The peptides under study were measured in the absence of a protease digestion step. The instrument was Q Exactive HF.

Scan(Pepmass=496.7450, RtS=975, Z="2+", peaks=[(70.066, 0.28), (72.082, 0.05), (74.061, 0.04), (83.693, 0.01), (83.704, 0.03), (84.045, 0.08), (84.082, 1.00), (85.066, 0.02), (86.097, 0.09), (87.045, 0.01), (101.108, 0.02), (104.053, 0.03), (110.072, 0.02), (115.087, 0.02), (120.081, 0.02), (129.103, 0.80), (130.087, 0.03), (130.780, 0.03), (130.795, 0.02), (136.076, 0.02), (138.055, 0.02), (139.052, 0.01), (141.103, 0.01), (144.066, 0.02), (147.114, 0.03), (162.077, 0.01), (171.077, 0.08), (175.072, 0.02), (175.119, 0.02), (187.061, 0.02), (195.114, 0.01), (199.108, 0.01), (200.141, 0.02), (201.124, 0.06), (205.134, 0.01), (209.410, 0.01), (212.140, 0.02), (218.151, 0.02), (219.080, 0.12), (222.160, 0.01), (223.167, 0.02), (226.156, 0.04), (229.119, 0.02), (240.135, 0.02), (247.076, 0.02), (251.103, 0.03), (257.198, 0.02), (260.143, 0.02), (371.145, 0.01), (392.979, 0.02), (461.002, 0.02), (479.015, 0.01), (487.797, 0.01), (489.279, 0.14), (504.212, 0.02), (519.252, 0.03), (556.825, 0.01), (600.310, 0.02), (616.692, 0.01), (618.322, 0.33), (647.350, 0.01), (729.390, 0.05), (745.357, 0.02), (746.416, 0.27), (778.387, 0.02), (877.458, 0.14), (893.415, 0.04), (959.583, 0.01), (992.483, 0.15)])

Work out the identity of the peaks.
489.279 y4; 618.322 y5 +E; 746.416 y6 +K; 877.458 y7 +M; 247.076 b2 +DM; 504.212 b4 +KE; 229.119 y2-NH3; 600.310 y5-H2O; 729.390 y6-NH3; 219.080 a2; 992.483 prec; 72.082 imm(V); 84.045 imm(E-H2O); 84.082 imm(K-NH3); 101.108 imm(K); 104.053 imm(M)

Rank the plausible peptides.
DMKESRQV (near certain)

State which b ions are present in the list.
b2 and b4.

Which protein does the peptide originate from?
CST complex subunit STN1 (STN1, Q9H668), residues 36 to 43.

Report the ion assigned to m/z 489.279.
The annotation at m/z 489.279 is y4, which stands for the last 4 residues (SRQV), charge 1+.